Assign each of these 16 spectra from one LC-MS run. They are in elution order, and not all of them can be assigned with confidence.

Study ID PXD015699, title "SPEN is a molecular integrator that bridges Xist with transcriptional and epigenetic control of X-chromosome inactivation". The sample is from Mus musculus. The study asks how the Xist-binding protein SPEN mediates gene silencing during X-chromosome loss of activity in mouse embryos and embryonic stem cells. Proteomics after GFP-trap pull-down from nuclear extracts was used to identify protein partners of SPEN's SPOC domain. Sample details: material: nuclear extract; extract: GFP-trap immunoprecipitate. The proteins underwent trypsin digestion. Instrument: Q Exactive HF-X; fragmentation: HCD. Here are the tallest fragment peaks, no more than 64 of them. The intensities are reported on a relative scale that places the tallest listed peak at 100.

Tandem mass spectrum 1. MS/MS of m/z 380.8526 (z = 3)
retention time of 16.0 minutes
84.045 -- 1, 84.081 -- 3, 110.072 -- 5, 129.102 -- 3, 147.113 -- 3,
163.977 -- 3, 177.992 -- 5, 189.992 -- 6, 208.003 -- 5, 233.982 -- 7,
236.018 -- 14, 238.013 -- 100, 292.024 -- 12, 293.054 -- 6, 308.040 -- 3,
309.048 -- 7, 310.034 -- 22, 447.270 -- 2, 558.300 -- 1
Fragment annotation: 84.045 = imm. Q-NH3; 84.081 = imm. K-NH3; 129.102 = y1-H2O; 147.113 = y1; 447.270 = y4; 558.300 = y5-NH3
Possible sequences:
- RM(+15.99)MMQSGRK	35%
- RMMM(+15.99)QSGRK	30%
- RMM(+15.99)MQSGRK	25%
The doubt is over which residue is modified.

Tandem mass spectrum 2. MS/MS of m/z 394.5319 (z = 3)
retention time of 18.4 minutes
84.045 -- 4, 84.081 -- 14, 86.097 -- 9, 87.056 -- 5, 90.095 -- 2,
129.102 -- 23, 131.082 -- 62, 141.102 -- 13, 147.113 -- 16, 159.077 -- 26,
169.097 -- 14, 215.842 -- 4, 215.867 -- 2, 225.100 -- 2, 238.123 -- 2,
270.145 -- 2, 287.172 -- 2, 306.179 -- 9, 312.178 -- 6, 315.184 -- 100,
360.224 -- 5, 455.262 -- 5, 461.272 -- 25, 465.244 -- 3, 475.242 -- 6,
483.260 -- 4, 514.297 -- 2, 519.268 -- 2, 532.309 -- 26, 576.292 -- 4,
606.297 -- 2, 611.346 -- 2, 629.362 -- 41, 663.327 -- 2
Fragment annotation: 84.045 = imm. Q-NH3; 238.123 = y3++; 312.178 = y2; 475.242 = y3; 519.268 = b4; 576.292 = y4; 606.297 = b5; 663.327 = y5
Possible sequences:
- FRQSSTYHR	90%

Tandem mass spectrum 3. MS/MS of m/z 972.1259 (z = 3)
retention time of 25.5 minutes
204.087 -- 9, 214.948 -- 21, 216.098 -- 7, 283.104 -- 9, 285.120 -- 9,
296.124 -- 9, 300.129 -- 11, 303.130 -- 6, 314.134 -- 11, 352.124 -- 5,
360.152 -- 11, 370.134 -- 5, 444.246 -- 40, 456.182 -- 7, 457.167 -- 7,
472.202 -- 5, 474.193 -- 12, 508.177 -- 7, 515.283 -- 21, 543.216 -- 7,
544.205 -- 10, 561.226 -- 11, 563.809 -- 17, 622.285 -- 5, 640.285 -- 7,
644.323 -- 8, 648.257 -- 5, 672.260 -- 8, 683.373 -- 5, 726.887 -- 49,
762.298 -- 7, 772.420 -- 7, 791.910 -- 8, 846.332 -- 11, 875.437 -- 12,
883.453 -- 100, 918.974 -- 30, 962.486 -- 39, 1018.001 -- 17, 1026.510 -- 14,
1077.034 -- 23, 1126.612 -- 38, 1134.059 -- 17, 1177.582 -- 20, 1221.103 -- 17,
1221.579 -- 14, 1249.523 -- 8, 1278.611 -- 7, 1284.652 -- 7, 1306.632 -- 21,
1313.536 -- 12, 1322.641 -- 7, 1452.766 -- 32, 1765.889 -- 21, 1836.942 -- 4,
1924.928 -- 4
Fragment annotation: 216.098 = SQ internal; 285.120 = b3-H2O; 296.124 = PSE-H2O internal; 300.129 = QGN internal; 303.130 = b3; 314.134 = PSE internal; 360.152 = b4; 444.246 = y4; 456.182 = b5-H2O; 457.167 = b5-NH3; 474.193 = b5; 515.283 = y5; 543.216 = b6-H2O; 544.205 = b6-NH3; 561.226 = b6; 563.809 = y10++; 644.323 = y6; 648.257 = b7; 683.373 = PKEKEA internal; 726.887 = y14++; 762.298 = b8; 772.420 = y7; 846.332 = b9-NH3; 883.453 = y17++; 918.974 = y18++; 962.486 = y19++; 1018.001 = y20-NH3++; 1026.510 = y20++; 1077.034 = y21++; 1126.612 = y10; 1134.059 = y22++; 1177.582 = y23++; 1221.103 = y24++; 1306.632 = y26++; 1452.766 = y14; 1765.889 = y17; 1836.942 = y18
Possible sequences:
- SSQGNSSNTQSAPSEPASAPKEKEAPAEK	99%

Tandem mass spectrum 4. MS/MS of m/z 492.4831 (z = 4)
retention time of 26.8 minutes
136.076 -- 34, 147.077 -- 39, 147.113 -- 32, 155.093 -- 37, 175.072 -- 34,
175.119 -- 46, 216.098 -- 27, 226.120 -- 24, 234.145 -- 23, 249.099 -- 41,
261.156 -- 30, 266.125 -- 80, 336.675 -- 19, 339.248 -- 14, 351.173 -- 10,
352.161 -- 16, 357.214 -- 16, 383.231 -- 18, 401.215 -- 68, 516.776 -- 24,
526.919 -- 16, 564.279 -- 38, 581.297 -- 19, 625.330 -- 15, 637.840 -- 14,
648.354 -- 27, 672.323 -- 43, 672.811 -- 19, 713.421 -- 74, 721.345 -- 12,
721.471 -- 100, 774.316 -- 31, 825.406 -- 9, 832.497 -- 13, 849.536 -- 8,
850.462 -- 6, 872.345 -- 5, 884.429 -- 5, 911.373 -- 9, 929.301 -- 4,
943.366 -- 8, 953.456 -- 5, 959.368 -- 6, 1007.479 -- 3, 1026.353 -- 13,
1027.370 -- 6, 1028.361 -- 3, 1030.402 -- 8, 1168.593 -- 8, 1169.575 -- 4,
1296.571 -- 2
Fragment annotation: 147.077 = a2; 147.113 = y1; 175.072 = b2; 261.156 = y2; 352.161 = DVH internal; 357.214 = y6++; 526.919 = y15+++; 713.421 = y6; 721.345 = y14++
Possible sequences:
- SSDVHSSGSSDAHPLLENK	90%

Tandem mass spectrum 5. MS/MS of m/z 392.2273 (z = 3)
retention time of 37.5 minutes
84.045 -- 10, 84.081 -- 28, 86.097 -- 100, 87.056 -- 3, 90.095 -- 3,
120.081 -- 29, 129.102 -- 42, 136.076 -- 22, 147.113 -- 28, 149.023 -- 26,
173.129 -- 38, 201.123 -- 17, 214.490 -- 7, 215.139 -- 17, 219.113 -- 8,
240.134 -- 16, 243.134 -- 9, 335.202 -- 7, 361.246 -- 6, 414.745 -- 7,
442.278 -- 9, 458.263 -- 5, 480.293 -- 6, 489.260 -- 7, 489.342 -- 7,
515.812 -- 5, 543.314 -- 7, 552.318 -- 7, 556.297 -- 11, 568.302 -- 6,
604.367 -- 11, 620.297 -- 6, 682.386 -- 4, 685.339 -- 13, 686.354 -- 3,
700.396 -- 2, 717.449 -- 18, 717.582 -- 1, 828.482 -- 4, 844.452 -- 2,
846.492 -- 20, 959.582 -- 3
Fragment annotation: 84.045 = imm. E-H2O; 84.081 = imm. K-NH3; 86.097 = imm. L/I; 129.102 = y1-H2O; 147.113 = y1; 361.246 = y3; 414.745 = y7-H2O++; 458.263 = LDKT internal; 480.293 = y8++; 489.342 = y4; 543.314 = y10-H2O++; 552.318 = y10++; 604.367 = y5; 717.449 = y6; 828.482 = y7-H2O; 846.492 = y7; 959.582 = y8
Possible sequences:
- AGSLELDKTIK	99%

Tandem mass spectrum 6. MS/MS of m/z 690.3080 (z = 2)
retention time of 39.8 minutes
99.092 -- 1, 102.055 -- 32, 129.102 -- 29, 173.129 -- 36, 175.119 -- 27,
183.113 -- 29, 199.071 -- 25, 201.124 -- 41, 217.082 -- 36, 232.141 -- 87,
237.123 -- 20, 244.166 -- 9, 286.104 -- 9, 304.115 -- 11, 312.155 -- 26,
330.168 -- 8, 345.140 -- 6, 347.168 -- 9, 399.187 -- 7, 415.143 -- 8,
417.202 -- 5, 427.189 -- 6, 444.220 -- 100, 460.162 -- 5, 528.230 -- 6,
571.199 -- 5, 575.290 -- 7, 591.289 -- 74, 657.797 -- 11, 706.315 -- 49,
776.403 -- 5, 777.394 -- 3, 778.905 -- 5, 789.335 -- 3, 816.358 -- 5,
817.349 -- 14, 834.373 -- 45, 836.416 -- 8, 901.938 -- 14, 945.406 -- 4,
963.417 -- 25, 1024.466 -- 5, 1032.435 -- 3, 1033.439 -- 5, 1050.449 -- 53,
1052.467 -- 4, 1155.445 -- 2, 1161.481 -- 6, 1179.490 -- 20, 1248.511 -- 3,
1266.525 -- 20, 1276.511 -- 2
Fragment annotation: 102.055 = imm. E; 173.129 = a2; 175.119 = y1; 183.113 = b2-H2O; 199.071 = SE-H2O internal; 201.124 = b2; 217.082 = SE internal; 232.141 = y2; 286.104 = SES-H2O internal; 304.115 = SES internal; 312.155 = b3-H2O; 330.168 = b3; 345.140 = SEQ internal; 347.168 = y3; 399.187 = b4-H2O; 417.202 = b4; 427.189 = y4-NH3; 444.220 = y4; 528.230 = b5-H2O; 591.289 = y5; 706.315 = y6; 816.358 = y7-H2O; 817.349 = y7-NH3; 834.373 = y7; 945.406 = y8-H2O; 963.417 = y8; 1032.435 = y9-H2O; 1033.439 = b9; 1050.449 = y9; 1161.481 = y10-H2O; 1179.490 = y10; 1248.511 = y11-H2O; 1266.525 = y11
Possible sequences:
- LSESEQDFPDGR	99%

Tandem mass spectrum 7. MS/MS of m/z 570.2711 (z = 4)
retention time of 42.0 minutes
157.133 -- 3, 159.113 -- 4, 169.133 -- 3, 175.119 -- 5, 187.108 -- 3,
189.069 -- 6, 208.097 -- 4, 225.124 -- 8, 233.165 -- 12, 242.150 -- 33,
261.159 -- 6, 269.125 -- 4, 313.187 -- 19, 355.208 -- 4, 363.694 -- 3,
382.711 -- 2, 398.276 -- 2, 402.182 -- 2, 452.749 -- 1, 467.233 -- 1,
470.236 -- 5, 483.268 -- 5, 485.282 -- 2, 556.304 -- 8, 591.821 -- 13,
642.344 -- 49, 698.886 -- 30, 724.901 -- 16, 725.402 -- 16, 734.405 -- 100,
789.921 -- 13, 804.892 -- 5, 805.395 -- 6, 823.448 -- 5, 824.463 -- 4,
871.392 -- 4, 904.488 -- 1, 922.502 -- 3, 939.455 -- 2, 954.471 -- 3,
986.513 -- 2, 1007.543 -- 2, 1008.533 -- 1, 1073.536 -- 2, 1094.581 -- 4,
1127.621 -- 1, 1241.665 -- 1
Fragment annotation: 189.069 = b2; 363.694 = y6++; 402.182 = b4; 804.892 = y14++; 805.395 = y14++ 13C; 823.448 = y7; 986.513 = y8; 1073.536 = y9
Possible sequences:
- MGVNPGNPVDSHSYPHIQNSK	90%

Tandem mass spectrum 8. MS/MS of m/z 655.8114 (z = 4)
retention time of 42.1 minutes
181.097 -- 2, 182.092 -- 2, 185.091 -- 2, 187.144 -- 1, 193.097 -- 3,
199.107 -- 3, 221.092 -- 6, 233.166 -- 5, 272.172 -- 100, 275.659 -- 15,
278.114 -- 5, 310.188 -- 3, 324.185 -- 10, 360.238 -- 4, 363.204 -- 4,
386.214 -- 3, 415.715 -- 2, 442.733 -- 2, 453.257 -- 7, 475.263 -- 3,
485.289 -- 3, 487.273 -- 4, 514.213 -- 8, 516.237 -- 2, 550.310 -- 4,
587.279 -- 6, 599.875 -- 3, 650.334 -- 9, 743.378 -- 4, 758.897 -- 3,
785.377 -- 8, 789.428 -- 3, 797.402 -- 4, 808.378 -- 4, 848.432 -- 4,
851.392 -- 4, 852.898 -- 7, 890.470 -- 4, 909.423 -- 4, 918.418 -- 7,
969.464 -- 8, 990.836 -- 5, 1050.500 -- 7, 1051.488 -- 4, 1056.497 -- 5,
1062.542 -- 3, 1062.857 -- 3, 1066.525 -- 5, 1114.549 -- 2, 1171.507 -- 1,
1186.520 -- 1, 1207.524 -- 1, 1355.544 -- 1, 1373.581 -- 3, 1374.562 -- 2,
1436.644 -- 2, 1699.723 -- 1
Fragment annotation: 181.097 = PT-H2O internal; 185.091 = SP internal; 193.097 = a2; 199.107 = PT internal; 221.092 = b2; 272.172 = y2; 278.114 = b3; 415.715 = b8-H2O++; 514.213 = PTAED internal; 516.237 = y4; 587.279 = y5; 650.334 = b6; 785.377 = y7; 848.432 = b8; 909.423 = b17-H2O++; 969.464 = y9; 1056.497 = y10; 1436.644 = b13
Possible sequences:
- YGGLKMPTQSDEEKSPSPTAEDPR	99%

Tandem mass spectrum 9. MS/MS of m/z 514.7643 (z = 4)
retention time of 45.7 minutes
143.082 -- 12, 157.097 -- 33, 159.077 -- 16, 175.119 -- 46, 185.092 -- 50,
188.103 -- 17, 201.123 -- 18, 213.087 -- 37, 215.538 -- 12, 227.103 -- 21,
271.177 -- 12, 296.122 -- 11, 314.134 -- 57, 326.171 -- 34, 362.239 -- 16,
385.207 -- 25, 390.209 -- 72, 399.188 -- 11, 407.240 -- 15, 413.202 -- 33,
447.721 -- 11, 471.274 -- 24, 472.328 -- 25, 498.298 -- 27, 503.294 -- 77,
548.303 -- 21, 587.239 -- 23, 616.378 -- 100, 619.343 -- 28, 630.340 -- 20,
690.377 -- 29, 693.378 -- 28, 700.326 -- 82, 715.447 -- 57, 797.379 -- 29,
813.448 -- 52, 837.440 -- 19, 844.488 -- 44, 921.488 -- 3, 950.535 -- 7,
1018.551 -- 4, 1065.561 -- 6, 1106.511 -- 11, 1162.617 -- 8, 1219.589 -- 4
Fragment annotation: 326.171 = PDI internal; 362.239 = y3; 399.188 = b7++; 447.721 = b8++; 548.303 = y5; 619.343 = y6; 630.340 = y12++; 690.377 = y7; 700.326 = b6; 797.379 = b7; 837.440 = y8; 950.535 = y9; 1065.561 = y10; 1106.511 = b10; 1162.617 = y11; 1219.589 = b11
Possible sequences:
- IERGEDPPPDIFAAADSKK	99%
Further peaks fit a co-eluting peptide: SPEVLLGSAR, charge 2, m/z 514.79; its peaks: 175.119 = y1; 185.092 = b2; 314.134 = b3; 390.209 = y4; 413.202 = b4; 503.294 = y5; 616.378 = y6; 715.447 = y7; 844.488 = y8

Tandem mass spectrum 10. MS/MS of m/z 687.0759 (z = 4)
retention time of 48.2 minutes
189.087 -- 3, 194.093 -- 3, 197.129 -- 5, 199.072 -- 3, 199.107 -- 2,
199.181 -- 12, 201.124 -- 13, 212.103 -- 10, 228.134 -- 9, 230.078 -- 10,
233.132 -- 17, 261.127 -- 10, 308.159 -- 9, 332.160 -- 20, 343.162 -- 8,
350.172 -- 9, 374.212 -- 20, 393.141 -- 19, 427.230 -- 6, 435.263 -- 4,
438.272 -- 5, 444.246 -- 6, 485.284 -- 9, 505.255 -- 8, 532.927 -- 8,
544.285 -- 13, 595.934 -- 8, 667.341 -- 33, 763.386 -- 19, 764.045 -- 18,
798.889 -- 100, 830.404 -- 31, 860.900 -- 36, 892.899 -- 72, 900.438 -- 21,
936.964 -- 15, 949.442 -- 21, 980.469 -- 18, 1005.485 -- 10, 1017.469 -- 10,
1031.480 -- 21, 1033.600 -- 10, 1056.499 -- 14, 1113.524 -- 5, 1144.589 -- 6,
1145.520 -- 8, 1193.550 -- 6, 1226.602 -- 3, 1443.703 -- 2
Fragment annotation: 212.103 = b2-H2O; 332.160 = y6++; 343.162 = IND internal; 374.212 = y3; 393.141 = NDY internal; 438.272 = b4-H2O; 505.255 = y4; 667.341 = b6-H2O; 830.404 = b7-H2O; 860.900 = y16-CH4SO++; 892.899 = y16++; 949.442 = y17++; 1056.499 = y10; 1145.520 = y20++; 1193.550 = y11
Possible sequences:
- QTIINDYITSQQM(+15.99)HHNAASAMAQR	90%

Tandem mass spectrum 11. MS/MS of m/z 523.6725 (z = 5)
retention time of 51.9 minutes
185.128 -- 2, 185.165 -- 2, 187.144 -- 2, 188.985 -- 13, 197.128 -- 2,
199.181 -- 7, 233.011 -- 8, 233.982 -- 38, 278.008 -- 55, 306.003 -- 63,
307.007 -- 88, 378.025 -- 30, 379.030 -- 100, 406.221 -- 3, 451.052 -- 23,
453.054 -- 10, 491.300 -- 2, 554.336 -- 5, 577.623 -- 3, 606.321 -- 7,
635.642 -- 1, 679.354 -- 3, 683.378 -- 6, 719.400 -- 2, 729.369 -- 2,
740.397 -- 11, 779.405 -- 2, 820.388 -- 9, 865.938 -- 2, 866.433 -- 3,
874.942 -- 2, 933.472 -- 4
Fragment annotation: 491.300 = y4; 606.321 = y5; 719.400 = y6; 729.369 = b13-H2O++; 779.405 = b14-NH3++; 865.938 = b16-H2O++; 866.433 = b16-NH3++; 874.942 = b16++
Possible sequences:
- HEARPLADLRDNSVSSFLDSTRK	60%

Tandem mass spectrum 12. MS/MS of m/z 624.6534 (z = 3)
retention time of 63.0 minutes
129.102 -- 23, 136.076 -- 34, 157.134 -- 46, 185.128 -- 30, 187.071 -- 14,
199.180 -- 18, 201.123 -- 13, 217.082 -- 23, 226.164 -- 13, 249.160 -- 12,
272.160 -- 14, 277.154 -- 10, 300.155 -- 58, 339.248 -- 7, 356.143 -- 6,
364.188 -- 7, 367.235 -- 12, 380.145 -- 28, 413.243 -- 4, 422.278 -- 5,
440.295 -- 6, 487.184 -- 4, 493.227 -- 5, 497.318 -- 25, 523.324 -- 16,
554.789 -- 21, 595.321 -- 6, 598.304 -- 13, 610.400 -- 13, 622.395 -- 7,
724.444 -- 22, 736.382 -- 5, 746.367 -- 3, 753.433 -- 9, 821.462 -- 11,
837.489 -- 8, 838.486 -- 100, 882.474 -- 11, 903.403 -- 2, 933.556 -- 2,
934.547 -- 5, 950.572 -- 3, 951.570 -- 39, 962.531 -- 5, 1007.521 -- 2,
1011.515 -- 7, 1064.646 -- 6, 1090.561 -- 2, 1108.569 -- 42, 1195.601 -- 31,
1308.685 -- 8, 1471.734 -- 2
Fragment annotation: 129.102 = y1-H2O; 136.076 = imm. Y; 157.134 = a2; 185.128 = b2; 272.160 = b3; 356.143 = PEE internal; 364.188 = YLS internal; 380.145 = SEY internal; 422.278 = y3; 487.184 = PEEM internal; 493.227 = SEYL internal; 523.324 = y4; 554.789 = y9++; 598.304 = y10++; 622.395 = y5; 736.382 = y12++; 746.367 = b7-H2O; 753.433 = y6; 882.474 = y7; 1011.515 = y8; 1090.561 = y9-H2O; 1108.569 = y9; 1195.601 = y10; 1308.685 = y11
Possible sequences:
- LASEYLSPEEMVTFKK	99%

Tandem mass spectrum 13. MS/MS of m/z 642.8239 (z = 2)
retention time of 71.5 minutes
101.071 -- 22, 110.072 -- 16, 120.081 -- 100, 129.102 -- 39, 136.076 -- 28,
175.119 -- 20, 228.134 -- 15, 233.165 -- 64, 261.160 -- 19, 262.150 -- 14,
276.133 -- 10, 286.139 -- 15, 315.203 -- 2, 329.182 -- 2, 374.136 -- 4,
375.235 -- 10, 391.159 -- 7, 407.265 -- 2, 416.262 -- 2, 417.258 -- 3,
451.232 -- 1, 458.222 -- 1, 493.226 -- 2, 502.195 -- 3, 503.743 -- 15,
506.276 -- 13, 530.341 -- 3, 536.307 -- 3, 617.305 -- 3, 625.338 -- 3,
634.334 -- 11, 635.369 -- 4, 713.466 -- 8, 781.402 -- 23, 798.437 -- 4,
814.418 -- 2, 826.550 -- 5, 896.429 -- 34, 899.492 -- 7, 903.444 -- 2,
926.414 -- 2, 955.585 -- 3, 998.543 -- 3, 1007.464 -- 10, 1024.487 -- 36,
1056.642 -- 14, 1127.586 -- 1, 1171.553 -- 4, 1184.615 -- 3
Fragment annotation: 101.071 = imm. Q; 120.081 = imm. F; 175.119 = y1; 233.165 = a2; 261.160 = b2; 262.150 = y2; 276.133 = FQ internal; 375.235 = y3; 391.159 = FQD internal; 503.743 = y8-H2O++; 506.276 = y4; 617.305 = y5-NH3; 634.334 = y5; 781.402 = y6; 896.429 = y7; 1007.464 = y8-NH3; 1024.487 = y8; 1171.553 = y9
Possible sequences:
- LFQDFQMLSR	99%

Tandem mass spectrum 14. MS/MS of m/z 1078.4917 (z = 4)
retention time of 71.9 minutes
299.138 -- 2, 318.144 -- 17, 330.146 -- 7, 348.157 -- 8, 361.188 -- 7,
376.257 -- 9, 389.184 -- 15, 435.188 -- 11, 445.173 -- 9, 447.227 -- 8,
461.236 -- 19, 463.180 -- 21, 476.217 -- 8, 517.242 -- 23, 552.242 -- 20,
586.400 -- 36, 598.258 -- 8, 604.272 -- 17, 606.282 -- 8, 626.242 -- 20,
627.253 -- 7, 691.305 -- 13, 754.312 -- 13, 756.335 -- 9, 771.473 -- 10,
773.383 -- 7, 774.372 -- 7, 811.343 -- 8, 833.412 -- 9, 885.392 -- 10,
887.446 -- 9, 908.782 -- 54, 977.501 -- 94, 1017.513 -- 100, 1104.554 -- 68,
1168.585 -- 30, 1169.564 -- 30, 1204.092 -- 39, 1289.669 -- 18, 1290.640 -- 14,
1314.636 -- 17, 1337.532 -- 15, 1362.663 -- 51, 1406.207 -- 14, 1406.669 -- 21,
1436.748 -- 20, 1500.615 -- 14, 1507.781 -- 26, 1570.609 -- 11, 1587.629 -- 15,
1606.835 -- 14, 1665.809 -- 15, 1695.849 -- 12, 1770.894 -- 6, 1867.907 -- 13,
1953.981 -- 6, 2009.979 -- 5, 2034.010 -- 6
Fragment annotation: 318.144 = PGY internal; 330.146 = SPY-H2O internal; 348.157 = SPY internal; 376.257 = y3; 389.184 = PGYA internal; 435.188 = a4; 445.173 = b4-H2O; 463.180 = b4; 517.242 = PGYAQ internal; 552.242 = PYYQ internal; 586.400 = y5; 604.272 = PGYAQS internal; 626.242 = b5; 754.312 = b6; 756.335 = PYYQGF internal; 771.473 = y7; 774.372 = y15-NH3++; 833.412 = y16++; 908.782 = y27+++; 1017.513 = y20++; 1104.554 = y10; 1168.585 = y23++; 1204.092 = y24++; 1337.532 = b11; 1362.663 = y27++; 1500.615 = b12; 1570.609 = b13-NH3; 1587.629 = b13; 1665.809 = y16; 2034.010 = y20
Possible sequences:
- DSPYYQGFESYYSPGYAQSSPGTLTSSSQAGM(+15.99)EGQPLKTK	90%

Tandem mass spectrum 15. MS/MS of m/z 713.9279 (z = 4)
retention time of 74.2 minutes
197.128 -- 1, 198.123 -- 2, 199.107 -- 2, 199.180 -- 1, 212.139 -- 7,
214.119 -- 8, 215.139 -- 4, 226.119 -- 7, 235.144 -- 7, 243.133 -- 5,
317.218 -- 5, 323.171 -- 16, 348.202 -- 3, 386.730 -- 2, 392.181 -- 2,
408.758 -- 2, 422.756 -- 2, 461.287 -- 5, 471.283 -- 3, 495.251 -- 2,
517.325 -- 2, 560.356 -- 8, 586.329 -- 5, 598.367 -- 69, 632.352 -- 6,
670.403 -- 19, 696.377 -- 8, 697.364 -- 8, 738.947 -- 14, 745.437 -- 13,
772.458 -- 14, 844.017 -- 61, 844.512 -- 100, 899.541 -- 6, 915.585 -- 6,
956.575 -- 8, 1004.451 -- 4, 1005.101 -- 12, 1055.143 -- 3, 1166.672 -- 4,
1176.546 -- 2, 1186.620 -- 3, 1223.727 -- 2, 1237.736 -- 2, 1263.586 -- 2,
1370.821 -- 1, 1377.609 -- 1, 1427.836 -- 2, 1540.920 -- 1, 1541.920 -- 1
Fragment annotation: 197.128 = VP internal; 198.123 = PQ-CO internal; 214.119 = b3; 226.119 = PQ internal; 317.218 = y3; 323.171 = PPQ internal; 348.202 = PLH internal; 386.730 = y8++; 422.756 = b9++; 461.287 = PLHL internal; 471.283 = b10++; 560.356 = PLHLV internal; 632.352 = b7; 670.403 = y19+++; 738.947 = y14++; 745.437 = b8; 772.458 = y8; 844.017 = y16++; 844.512 = b9; 899.541 = y17-NH3++; 956.575 = y18++; 1005.101 = y19++; 1166.672 = b12; 1223.727 = y12
Possible sequences:
- AAAAPLHLVPPQPLPRPLIQPASSLGLK	90%
Further peaks fit a co-eluting peptide: YVELFLNSTAGASGGAYEHR, charge 3, m/z 714.68; its peaks: 392.181 = b3; 1004.451 = y10; 1176.546 = y12; 1377.609 = y14

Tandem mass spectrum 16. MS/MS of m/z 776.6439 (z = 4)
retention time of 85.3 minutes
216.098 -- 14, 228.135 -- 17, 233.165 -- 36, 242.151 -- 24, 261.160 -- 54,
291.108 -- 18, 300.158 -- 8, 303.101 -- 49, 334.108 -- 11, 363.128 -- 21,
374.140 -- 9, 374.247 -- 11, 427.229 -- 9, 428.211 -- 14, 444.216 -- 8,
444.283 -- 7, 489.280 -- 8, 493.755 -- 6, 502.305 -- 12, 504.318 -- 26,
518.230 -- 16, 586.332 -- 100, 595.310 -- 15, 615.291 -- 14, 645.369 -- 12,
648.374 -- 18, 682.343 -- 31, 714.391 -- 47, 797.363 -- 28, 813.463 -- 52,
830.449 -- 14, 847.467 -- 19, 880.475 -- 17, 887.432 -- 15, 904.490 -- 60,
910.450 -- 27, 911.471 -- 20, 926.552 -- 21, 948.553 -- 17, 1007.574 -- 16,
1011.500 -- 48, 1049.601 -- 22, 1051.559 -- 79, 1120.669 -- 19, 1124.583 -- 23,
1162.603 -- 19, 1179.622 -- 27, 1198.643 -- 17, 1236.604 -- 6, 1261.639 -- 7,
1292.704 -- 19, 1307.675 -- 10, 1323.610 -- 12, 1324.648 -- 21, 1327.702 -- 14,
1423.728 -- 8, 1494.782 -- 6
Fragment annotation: 300.158 = PTT internal; 303.101 = b2; 374.140 = b3; 428.211 = PTTQ internal; 595.310 = y4; 682.343 = y5; 797.363 = y6; 910.450 = y7; 1011.500 = y8; 1124.583 = y9; 1236.604 = b11-NH3; 1324.648 = y11; 1423.728 = y12; 1494.782 = y13
Possible sequences:
- (+42.01)-MEAPTTQPVKQENLAVEALTLDSPWHR	90%